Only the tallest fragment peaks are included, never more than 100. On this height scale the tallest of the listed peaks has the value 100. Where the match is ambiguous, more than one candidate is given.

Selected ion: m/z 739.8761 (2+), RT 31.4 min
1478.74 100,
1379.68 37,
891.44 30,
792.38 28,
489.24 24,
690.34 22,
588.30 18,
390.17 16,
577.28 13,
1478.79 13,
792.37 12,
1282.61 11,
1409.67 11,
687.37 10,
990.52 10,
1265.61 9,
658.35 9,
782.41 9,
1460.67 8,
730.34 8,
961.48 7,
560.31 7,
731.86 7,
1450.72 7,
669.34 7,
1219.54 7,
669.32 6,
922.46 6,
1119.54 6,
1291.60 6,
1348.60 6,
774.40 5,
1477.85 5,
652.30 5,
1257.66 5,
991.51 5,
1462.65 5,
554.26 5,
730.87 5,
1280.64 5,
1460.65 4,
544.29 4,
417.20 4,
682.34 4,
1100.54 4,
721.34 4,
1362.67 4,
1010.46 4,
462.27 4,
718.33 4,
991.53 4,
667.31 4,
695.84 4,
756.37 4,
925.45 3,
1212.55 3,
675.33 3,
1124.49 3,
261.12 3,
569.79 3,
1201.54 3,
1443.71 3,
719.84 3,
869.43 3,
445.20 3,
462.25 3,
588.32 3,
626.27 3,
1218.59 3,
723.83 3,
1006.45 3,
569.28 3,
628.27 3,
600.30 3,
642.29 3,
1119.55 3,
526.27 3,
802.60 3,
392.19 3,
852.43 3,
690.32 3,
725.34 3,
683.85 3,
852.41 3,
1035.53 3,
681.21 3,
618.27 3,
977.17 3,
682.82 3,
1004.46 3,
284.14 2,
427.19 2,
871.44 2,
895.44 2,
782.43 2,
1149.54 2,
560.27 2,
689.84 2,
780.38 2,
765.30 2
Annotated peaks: y4 (462.25), y5 +N[+0.9840] (577.28), y8 +SGA (792.38), y9 +V (891.44), y10 +V (990.52), y11 +E (1119.55), y11++ (560.27), y12 +Y (1282.61), y13 +P (1379.68), y13++ (690.34), b4 (489.24), b5 +V (588.30), b6 +V (687.37), b7 +S (774.40), y12-NH3 (1265.61), y13-NH3 (1362.67), a5 (560.31), precursor-H2O++ (730.87), precursor (1478.74), internal-PYE (390.17), internal-PYEVVS (675.33)
Proposed peptides: {"VPYEVVSGAN[+0.9840]DTVK": 0.95}
Modified residues: deamidation on N10; Elemental formula: C65H103N15O24; Mass error: +5.1 ppm; Share of listed intensity explained: 52%; Bonds covered: 9 of 13; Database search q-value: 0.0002; From protein: Chaperone protein DnaK (dnaK, A0A3M7LBM4); Protein positions: 87-100; Species: Chryseobacterium nematophagum; Observed mass: 1477.738 Da

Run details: The sample was taken from Chryseobacterium nematophagum. Sample details: material: culture supernatant (secreted proteins); time: overnight culture; extract: TCA precipitation. The protease here was trypsin. These spectra were measured on timsTOF HT.